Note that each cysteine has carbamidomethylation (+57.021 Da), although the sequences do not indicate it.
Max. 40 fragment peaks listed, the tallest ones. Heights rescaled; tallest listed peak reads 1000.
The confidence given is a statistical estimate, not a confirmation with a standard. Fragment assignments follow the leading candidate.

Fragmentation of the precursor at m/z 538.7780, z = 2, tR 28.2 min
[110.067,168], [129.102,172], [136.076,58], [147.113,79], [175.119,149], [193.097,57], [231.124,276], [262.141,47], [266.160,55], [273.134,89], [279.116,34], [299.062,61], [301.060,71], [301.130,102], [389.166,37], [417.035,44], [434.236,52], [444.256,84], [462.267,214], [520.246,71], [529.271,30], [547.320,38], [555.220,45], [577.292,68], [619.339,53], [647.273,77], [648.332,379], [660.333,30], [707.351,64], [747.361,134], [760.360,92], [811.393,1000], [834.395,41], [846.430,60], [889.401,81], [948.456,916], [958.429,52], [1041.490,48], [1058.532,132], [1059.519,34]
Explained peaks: 175.119 -> y1 +R | 462.267 -> y4 +LSS | 577.292 -> y5 +D | 648.332 -> y6 +A | 811.393 -> y7 +Y | 948.456 -> y8 +H | 266.160 -> b2 +KH | 444.256 -> y4-18 | 273.134 -> HY-28 internal | 301.130 -> HY internal | 136.076 -> imm. Y
Putative peptide: KHYADLSSR
Reliability: almost certain, 99%
Modified residues: none; Chemical formula: C46H73N15O15; Calculated monoisotopic mass: 1075.5411 Da; Backbone bonds with an ion: 6 of 8; Protein match: Nucleoside diphosphate kinase (g.6984, A0A1B6FKS2); Protein positions: 67-75; Order not shown by the fragments: L6-S8

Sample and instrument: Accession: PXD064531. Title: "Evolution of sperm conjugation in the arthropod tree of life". Conditions of this sample: organism: Cuerna striata; material: spermatostyles (pooled from several males); extract: SDS-PAGE gel slice, in-gel tryptic digest; fraction: gel slice 4. Digestion enzyme: trypsin. The measurements were made on Orbitrap Fusion Lumos.